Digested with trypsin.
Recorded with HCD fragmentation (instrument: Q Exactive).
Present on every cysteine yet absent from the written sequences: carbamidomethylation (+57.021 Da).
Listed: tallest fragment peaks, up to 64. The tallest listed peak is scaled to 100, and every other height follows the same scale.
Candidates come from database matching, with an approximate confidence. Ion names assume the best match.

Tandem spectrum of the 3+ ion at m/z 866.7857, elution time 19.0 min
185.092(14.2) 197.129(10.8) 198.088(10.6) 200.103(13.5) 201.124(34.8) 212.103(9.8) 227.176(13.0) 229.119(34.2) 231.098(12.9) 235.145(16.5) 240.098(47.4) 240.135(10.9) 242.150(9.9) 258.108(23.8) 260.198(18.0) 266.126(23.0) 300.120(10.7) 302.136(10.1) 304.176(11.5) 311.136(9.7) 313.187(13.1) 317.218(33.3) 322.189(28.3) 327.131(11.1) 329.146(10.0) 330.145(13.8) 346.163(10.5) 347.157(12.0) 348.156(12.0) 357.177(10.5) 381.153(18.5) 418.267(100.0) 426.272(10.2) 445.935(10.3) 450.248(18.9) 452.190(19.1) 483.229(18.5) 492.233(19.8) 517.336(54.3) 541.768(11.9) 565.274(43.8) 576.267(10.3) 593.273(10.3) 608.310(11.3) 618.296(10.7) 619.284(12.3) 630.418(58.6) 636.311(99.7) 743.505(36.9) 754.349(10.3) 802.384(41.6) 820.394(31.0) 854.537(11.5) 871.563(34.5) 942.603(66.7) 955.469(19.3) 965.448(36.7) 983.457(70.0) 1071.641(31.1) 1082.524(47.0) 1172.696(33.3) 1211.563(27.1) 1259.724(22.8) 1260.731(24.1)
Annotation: none made
Match: not identified
Neutral mass: 2597.335 Da